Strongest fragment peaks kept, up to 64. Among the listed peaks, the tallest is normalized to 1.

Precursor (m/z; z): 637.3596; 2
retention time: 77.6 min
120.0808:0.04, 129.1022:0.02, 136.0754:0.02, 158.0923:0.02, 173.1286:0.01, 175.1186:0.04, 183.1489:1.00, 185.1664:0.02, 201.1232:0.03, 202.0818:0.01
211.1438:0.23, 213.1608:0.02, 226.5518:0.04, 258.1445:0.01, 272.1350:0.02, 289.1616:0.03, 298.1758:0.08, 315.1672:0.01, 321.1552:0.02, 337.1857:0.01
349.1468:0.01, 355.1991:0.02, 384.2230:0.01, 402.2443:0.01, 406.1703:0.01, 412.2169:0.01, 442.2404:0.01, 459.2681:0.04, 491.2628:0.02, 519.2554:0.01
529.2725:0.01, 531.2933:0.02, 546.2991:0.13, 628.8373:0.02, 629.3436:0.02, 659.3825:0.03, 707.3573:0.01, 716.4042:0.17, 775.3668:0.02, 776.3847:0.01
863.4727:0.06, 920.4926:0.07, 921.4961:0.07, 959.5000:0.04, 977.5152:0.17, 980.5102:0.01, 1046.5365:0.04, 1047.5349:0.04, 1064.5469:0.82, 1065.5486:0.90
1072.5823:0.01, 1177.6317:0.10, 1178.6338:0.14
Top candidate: LTKAEISELNR, 0.90
Modified residues: none | Chemical formula: C54H96N16O19 | Monoisotopic mass: 1272.7038 Da | Precursor error: +0.7 ppm | Explained intensity: 4% | Bond coverage: 4 of 10 | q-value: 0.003
Peak annotations: y1-NH3 (158.0923), y1 (175.1186), y2-NH3 (272.1350), y2 (289.1616), y3 (402.2443), y4 (531.2933), precursor-NH3++ (628.8373), precursor-NH3++ M+1 (629.3436)

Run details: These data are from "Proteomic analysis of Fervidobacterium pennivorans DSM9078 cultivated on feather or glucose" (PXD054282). Source species: Fervidobacterium pennivorans DSM 9078. The sample: strain: DSM 9078; genome: CP003260. For digestion, trypsin was used. Mass spectrometer: Orbitrap Exploris 480.